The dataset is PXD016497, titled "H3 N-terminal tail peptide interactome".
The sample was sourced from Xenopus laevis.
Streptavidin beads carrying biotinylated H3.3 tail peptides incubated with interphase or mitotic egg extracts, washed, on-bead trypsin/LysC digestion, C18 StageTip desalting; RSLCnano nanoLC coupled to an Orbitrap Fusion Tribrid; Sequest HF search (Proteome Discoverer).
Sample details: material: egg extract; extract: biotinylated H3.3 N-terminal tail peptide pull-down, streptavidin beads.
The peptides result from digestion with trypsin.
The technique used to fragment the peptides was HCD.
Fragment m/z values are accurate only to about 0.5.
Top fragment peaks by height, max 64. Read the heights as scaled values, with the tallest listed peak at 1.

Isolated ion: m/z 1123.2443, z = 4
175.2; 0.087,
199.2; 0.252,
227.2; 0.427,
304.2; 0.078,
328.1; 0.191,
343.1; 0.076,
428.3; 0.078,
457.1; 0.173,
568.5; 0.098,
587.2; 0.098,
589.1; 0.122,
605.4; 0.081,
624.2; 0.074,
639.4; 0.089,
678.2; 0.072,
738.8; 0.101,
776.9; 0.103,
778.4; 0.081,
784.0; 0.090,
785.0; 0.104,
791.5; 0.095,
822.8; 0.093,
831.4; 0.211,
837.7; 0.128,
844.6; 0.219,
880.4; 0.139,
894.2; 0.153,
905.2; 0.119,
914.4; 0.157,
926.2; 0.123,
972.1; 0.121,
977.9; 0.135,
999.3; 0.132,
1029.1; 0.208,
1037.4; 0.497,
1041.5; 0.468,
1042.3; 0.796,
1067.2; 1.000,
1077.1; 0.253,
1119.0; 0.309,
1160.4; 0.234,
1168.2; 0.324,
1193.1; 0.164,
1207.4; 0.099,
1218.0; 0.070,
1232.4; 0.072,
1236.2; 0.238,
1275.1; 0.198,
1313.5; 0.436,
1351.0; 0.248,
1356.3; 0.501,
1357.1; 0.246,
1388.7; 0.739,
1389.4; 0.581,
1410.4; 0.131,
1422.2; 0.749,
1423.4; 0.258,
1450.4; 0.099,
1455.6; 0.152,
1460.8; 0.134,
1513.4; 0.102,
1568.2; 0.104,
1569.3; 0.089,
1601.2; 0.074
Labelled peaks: y1+ at 175.2 | a2+ at 199.2 | b2+ at 227.2 | b3+ at 328.1 | y6+ at 791.5 | y18++ at 1077.1 | prec-H2O++++ at 1119.0 | y10+ at 1207.4 | y32+++ at 1236.2 | b35+++ at 1313.5 | b24-H2O++ or y35+++ at 1356.3 | y36+++ at 1388.7 | y37+++ at 1422.2 | y12-H2O+ at 1455.6
Suggested sequence: LITPEDDETDEVRQSPATQPDEDFSSNHENSSQHTTYNR - 0.90
Mass error: +0.7 ppm; Matched intensity: 33%; Backbone bonds with an ion: 8 of 38; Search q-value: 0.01; Order not shown by the fragments: P4-D7, E8-D21, E22-E29, N30-Q33, H34-T35, T36-N38